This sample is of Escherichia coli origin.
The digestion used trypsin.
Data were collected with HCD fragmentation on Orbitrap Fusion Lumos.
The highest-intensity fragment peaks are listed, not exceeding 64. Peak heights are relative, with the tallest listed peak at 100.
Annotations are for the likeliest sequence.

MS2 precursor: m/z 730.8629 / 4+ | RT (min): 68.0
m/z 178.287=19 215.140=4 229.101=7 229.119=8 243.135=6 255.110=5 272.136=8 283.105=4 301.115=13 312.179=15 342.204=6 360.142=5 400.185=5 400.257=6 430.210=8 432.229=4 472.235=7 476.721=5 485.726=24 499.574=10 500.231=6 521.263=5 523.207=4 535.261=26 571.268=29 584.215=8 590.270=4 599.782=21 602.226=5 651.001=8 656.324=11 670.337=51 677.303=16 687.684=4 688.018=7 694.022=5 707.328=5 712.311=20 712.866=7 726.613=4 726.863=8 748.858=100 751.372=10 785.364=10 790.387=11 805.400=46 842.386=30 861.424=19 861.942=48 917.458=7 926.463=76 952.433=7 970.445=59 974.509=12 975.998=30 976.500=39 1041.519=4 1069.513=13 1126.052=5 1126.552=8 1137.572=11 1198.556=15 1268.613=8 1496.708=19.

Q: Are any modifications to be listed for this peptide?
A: Yes, the following: deamidation on N7.

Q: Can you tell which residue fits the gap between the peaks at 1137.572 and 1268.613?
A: The observed gap, 131.041, agrees with the residue mass of methionine (M), 131.040.

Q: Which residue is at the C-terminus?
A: R, arginine.

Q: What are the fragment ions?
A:
312.179,y2
590.270,y4
677.303,y5
790.387,y6
861.424,y7
974.509,y8
1137.572,y9
1268.613,y10
1496.708,y12
748.858,y12(2+)
499.574,y12(3+)
805.400,y13(2+)
861.942,y14(2+)
926.463,y15(2+)
975.998,y16(2+)
651.001,y16(3+)
1126.052,y19(2+)
272.136,b2
500.231,b4
571.268,b5
670.337,b6
785.364,b7
842.386,b8
970.445,b9
485.726,b9(2+)
1069.513,b10
535.261,b10(2+)
1198.556,b11
599.782,b11(2+)
656.324,b12(2+)
712.866,b13(2+)
917.458,y15-H2O(2+)
255.110,b2-NH3
952.433,b9-H2O
476.721,b9-H2O(2+)
472.235,a4
1041.519,a10
215.140,int EI-CO
229.101,int PM
229.119,int VE
243.135,int EI
301.115,int N(+0.98)GQ
342.204,int VEI
360.142,int PMM
400.185,int VN(+0.98)GQ
523.207,int PMMY
707.328,int PMMYLA
976.500,y16(2+) isotope
1126.552,y19(2+) isotope

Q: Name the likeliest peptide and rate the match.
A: DRPMAVN(+0.98)GQVEILPMMYLALSYDHR (99%)

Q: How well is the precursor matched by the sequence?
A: The calculated m/z is 730.8593, so the error is +4.9 ppm.

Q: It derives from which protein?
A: Dihydrolipoyllysine-residue succinyltransferase component of 2-oxoglutarate dehydrogenase complex (sucB, P0AFG7), residues 353 to 377.

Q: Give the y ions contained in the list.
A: y2, y4, y5, y6, y7, y8, y9, y10, y12, y13, y14, y15, y16 and y19.